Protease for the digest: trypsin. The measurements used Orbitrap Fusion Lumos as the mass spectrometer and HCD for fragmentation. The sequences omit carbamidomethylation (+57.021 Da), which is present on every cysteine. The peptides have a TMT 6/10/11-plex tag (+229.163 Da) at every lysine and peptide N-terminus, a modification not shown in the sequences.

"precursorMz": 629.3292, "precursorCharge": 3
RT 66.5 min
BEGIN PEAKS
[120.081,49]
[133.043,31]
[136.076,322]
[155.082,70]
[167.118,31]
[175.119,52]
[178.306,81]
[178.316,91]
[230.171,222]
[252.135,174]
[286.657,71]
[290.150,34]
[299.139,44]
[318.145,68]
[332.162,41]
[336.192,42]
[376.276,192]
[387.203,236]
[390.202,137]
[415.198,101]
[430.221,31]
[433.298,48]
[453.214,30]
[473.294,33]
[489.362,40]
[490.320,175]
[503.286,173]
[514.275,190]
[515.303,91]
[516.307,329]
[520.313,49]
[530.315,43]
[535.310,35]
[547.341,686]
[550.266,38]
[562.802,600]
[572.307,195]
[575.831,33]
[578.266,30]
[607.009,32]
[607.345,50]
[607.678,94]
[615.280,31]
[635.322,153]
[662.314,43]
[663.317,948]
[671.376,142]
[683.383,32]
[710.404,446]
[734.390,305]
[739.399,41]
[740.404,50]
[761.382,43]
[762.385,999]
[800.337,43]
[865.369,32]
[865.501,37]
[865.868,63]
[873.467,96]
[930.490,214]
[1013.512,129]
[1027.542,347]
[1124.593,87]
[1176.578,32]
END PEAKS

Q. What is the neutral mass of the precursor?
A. By the relation M = (m/z − 1.00728) × 3, M is 1884.966 Da.

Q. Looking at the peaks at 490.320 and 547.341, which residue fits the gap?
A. A gap of 57.021 fits glycine (G), residue mass 57.021.

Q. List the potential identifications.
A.
- CLCVPPGYYGNK | secure

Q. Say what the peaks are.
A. 762.39 (b(4)), 663.32 (b(3)), 547.34 (y(3)), 562.80 (y(8)²⁺), 710.40 (y(4)), 1027.54 (y(7)), 136.08 (imm. Y), 734.39 (a(4)), 230.17 (whole tag), 930.49 (y(6)), 376.28 (y(1)), 514.28 (y(7)²⁺), 490.32 (y(2)), 252.14 (internal PPG), 503.29 (b(2)), 635.32 (a(3)), 390.20 (b(1)), 1013.51 (b(7)), 415.20 (internal PPGY), 873.47 (y(5)), 1124.59 (y(8)), 155.08 (internal PG), 318.15 (internal PGY), 530.32 (y(3)-NH3), 473.29 (y(2)-NH3), 1176.58 (b(8)), 133.04 (imm. C(cam)), 578.27 (internal PPGYY)

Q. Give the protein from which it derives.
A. Gibberellin-regulated protein 4 (GASA4, P46690), residues 76 to 87; number of other genes with the same peptide: 1.

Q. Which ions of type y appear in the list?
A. y1, y2, y3, y4, y5, y6, y7 and y8.

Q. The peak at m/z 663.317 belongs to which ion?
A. m/z 663.317 corresponds to b(3), i.e. the first 3 residues (CLC), charge 1+.